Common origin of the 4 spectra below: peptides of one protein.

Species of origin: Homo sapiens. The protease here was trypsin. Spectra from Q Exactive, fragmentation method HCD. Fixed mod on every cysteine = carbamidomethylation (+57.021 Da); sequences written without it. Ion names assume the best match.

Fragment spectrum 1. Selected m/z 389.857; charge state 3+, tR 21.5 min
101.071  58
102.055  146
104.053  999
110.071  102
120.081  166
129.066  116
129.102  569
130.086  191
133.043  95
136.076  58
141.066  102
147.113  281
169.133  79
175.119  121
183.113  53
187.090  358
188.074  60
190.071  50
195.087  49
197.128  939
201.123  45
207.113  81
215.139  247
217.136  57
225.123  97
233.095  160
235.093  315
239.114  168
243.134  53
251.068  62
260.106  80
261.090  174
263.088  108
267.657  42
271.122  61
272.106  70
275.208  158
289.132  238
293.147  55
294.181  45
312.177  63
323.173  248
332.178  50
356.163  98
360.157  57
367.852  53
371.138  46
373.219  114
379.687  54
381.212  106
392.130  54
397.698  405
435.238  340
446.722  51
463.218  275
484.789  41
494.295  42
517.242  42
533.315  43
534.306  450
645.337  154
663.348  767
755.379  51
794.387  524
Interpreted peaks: 147.11: y1 +K, 275.21: y2 +K, 435.24: y3 +C, 534.31: y4 +V, 267.66: y4^2, 663.35: y5 +E, 332.18: y5^2, 794.39: y6 +M, 397.70: y6^2, 463.22: y7^2 +M, 243.13: b2 +EL, 129.10: y1-H2O, 130.09: y1-NH3, 645.34: y5-H2O, 323.17: y5-H2O^2, 225.12: b2-H2O, 356.16: b3-H2O, 102.06: a1, 215.14: a2, 233.10: int(ME-CO), 235.09: int(MM-CO), 260.11: int(VC), 261.09: int(ME), 263.09: int(MM), 289.13: int(CK), 360.16: int(MEV), 392.13: int(MME), 517.24: int(EVCK), 104.05: Imm-M, 133.04: Imm-C(cam)
Assignment: ELMMEVCKK (99%)

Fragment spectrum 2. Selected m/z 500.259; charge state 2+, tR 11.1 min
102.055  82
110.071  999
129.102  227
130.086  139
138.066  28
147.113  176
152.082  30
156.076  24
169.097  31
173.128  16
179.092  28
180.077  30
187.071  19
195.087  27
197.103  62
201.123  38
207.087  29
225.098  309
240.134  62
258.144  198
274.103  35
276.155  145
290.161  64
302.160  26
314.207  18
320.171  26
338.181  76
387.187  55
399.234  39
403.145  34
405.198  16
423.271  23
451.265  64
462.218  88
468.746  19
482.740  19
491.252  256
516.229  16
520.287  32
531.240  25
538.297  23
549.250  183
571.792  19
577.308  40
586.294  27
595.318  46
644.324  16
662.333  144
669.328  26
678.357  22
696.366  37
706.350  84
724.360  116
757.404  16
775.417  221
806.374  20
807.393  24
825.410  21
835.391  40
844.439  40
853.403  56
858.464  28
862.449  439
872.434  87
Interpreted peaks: 147.11: y1 +K, 276.16: y2 +E, 405.20: y3 +E, 462.22: y4 +G, 549.25: y5 +S, 662.33: y6 +L, 775.42: y7 +L, 862.45: y8 +S, 225.10: b2 +HS, 338.18: b3 +L, 451.27: b4 +L, 538.30: b5 +S, 595.32: b6 +G, 724.36: b7 +E, 853.40: b8 +E, 129.10: y1-H2O, 130.09: y1-NH3, 258.14: y2-H2O, 387.19: y3-H2O, 531.24: y5-H2O, 644.32: y6-H2O, 757.40: y7-H2O, 844.44: y8-H2O, 207.09: b2-H2O, 320.17: b3-H2O, 520.29: b5-H2O, 577.31: b6-H2O, 706.35: b7-H2O, 835.39: b8-H2O, 197.10: a2, 423.27: a4, 696.37: a7, 825.41: a8, 491.25: parent-H2O^2, 173.13: int(SL-CO), 187.07: int(GE), 201.12: int(SL), 274.10: int(SGE), 314.21: int(SLL), 403.15: int(SGEE), 102.06: Imm-E, 110.07: Imm-H
Assignment: HSLLSGEEK (99%)

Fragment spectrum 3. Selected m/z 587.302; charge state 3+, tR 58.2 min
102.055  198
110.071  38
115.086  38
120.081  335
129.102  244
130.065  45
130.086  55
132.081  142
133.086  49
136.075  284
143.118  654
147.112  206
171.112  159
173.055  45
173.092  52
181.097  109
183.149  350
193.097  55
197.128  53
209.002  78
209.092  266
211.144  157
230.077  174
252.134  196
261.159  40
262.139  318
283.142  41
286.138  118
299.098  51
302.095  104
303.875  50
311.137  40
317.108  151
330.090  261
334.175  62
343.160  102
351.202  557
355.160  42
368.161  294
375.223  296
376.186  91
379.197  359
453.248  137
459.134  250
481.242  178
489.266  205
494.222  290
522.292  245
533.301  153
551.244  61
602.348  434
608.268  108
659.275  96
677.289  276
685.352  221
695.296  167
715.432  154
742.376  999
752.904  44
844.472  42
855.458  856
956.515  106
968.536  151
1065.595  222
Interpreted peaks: 147.11: y1 +K, 262.14: y2 +D, 375.22: y3 +I, 522.29: y4 +F, 685.35: y5 +Y, 742.38: y6 +G, 855.46: y7 +L, 968.54: y8 +I, 1065.60: y9 +P, 533.30: y9^2, 209.09: b2 +(pyro)-QP, 379.20: b4 +AV, 494.22: b5 +D, 551.24: b6 +G, 608.27: b7 +G, 695.30: b8 +S, 129.10: y1-H2O, 130.09: y1-NH3, 334.18: y5-H2O^2, 677.29: b8-H2O, 181.10: a2, 252.13: a3, 351.20: a4, 143.12: int(AV-CO), 171.11: int(AV), 173.06: int(DG), 183.15: int(PI-CO), 211.14: int(PI), 230.08: int(DGG), 261.16: int(FI), 283.14: int(YF-CO), 286.14: int(AVD), 311.14: int(YF), 317.11: int(DGGS), 343.16: int(AVDG), 368.16: int(GYF), 376.19: int(FID), 481.24: int(LGYF), 120.08: Imm-F, 136.08: Imm-Y
Assignment: (pyro)-QPAVDGGSPILGYFIDK (99%)

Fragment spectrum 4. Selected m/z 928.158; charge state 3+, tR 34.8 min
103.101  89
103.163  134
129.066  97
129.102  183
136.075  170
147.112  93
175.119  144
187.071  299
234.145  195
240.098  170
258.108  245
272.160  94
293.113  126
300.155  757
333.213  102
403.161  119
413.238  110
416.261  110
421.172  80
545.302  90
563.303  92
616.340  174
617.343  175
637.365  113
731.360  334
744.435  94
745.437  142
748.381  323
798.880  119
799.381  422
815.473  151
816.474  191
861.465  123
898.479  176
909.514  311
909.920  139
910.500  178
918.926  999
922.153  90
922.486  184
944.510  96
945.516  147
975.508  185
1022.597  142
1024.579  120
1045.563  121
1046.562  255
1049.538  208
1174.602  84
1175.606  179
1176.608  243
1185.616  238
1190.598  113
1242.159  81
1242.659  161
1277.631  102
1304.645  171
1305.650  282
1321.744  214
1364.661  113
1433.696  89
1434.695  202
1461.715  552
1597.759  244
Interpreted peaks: 147.11: y1 +K, 234.15: y2 +S, 333.21: y3 +V, 563.30: y5 +TE, 748.38: y7 +GQ, 861.47: y8 +L, 975.51: y9 +N, 1190.60: y11 +SQ, 1277.63: y12 +S, 1364.66: y13 +S, 1461.72: y14 +P, 731.36: y14^2, 1049.54: y20^2, 1185.62: y23^2 +GSK, 1242.16: y24^2 +L, 187.07: b2 +DA, 300.16: b3 +L, 413.24: b4 +L, 1024.58: b10, 1321.74: b13 +PSL, 1046.56: b21^2, 129.10: y1-H2O, 1176.61: y23-H2O^2, 272.16: a3, 922.15: parent-H2O^3, 922.49: parent-NH3^3, 637.37: int(PNKPSL), 1242.66: y24^2 isotope
Assignment: DALLGSKPNKPSLPSSSQNLGQTEVSK (99%)
Likely interfering peptide: EQYEEETEAKAELQR/2 at m/z 926.93, with 175.12: y1, 258.11: b2, 416.26: y3, 421.17: b3, 545.30: y4, 616.34: y5, 744.44: y6, 815.47: y7, 944.51: y8, 1045.56: y9, 1174.60: y10

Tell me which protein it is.
Myomesin-1 (MYOM1, P52179).